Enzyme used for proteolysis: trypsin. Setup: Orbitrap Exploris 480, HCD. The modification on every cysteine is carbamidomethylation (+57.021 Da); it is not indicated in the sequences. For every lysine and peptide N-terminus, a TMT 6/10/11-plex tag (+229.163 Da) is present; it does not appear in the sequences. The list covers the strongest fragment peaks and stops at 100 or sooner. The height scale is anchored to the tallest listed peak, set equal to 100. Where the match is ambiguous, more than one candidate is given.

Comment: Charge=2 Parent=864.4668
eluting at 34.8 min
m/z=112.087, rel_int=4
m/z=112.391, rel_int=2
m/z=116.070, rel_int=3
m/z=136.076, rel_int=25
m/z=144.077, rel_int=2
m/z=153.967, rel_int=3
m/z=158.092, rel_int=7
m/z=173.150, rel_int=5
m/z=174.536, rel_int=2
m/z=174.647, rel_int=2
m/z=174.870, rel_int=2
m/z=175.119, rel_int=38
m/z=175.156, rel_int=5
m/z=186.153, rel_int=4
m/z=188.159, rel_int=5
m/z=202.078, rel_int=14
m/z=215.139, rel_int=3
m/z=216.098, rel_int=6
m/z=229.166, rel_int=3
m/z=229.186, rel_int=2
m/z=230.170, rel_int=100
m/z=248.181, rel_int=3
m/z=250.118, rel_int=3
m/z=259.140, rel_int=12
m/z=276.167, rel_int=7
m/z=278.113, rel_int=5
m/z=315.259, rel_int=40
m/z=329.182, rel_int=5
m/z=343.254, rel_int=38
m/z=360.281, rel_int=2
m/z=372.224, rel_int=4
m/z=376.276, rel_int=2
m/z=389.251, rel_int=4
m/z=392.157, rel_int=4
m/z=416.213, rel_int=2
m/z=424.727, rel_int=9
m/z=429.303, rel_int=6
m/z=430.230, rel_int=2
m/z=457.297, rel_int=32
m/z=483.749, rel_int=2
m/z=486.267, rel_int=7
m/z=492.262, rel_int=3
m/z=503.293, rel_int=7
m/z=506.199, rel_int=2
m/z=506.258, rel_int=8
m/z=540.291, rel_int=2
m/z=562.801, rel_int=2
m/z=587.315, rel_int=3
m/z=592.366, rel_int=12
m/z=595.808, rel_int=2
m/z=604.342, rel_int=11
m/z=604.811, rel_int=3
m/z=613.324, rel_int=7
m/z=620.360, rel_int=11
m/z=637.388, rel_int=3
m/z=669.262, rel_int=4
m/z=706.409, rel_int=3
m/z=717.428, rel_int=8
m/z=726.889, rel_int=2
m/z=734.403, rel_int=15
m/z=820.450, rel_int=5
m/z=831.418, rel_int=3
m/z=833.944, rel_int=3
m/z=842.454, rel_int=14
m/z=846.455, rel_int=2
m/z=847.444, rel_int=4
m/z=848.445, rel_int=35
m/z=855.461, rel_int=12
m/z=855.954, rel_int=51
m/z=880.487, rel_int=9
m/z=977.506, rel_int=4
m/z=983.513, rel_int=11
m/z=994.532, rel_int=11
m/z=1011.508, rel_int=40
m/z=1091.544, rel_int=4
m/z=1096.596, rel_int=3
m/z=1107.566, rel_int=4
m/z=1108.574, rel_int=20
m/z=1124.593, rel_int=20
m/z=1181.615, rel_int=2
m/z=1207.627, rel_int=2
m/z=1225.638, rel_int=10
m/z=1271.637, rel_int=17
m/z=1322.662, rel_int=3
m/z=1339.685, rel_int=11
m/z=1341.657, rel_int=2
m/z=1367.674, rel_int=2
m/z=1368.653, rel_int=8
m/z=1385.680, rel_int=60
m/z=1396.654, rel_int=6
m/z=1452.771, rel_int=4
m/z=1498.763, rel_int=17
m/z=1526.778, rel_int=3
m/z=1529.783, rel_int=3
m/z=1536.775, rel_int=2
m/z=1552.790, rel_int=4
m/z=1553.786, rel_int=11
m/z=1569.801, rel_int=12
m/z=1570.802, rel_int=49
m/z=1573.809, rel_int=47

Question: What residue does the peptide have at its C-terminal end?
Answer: It is arginine (R).

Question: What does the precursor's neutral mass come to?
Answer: The neutral mass is 1726.919 Da, from (m/z − 1.00728) × 2.

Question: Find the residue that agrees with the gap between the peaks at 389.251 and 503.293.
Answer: That is a gap of 114.042, so it matches asparagine (N) (residue mass 114.043).

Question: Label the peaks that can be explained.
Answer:
230.170: intact tag
1385.680: y11
855.954: prec-NH3²⁺
1011.508: b6
315.259: a1
175.119: y1
343.254: b1
848.445: b5
457.297: b2
136.076: immonium Y
1108.574: y9
1124.593: b7
1271.637: y10
734.403: b4
259.140: y2-NH3
592.366: a3
855.461: prec-H2O²⁺
1339.685: b9
604.342: y5
620.360: b3
994.532: y8
983.513: a6
1225.638: b8
880.487: y7
717.428: y6
1368.653: y11-NH3
276.167: y2
158.092: y1-NH3
486.267: y4-NH3
503.293: y4
216.098: int TN
429.303: a2
820.450: a5
278.113: int NY
329.182: int ITN
112.087: immonium R-NH3
389.251: y3
392.157: int NYN
1091.544: y9-NH3
372.224: y3-NH3
1452.771: b10
1107.566: b7-NH3
977.506: y8-NH3
1096.596: a7
831.418: b5-NH3
250.118: int NY-CO
706.409: a4
1322.662: b9-NH3
587.315: y5-NH3
215.139: int IT
1367.674: y11-H2O
1207.627: b8-H2O
506.199: int NYNN
430.230: int TNLT

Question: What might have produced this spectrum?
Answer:
1. INYNNYITNLTR: high, 99%